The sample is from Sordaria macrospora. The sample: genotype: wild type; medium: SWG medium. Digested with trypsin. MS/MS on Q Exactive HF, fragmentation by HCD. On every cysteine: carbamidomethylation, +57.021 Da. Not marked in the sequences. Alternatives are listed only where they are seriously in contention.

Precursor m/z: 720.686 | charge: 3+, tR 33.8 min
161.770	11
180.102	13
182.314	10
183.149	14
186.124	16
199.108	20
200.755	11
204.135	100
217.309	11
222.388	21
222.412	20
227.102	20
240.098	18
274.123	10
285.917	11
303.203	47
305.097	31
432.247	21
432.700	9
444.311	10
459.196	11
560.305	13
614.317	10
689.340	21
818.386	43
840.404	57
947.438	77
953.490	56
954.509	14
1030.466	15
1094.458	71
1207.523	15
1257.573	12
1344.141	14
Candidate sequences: {"IPEGKEEGIIM(+15.99)EEEQEVGK": 0.99}
Chemical formula: C91H150N22O36S
Theoretical neutral mass: 2159.0304 Da
Matched intensity: 69%
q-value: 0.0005
From protein: Isoleucine--tRNA ligase, cytoplasmic (SMACR_07812, A0A8S8ZH26)
Protein positions: 1051-1069
Protein's organism: Sordaria macrospora
Neutral mass: 2159.036 Da
Annotation:
161.770	11 = n/a
180.102	13 = n/a
182.314	10 = n/a
183.149	14 = a2
186.124	16 = y2-H2O
199.108	20 = internal-PE-CO
200.755	11 = n/a
204.135	100 = y2
217.309	11 = n/a
222.388	21 = n/a
222.412	20 = n/a
227.102	20 = internal-PE
240.098	18 = n/a
274.123	10 = n/a
285.917	11 = n/a
303.203	47 = y3
305.097	31 = n/a
432.247	21 = y4
432.700	9 = n/a
444.311	10 = n/a
459.196	11 = n/a
560.305	13 = y5
614.317	10 = n/a
689.340	21 = y6
818.386	43 = y7
840.404	57 = b8
947.438	77 = y8
953.490	56 = b9
954.509	14 = n/a
1030.466	15 = y9-CH4SO
1094.458	71 = y9
1207.523	15 = n/a
1257.573	12 = n/a
1344.141	14 = n/a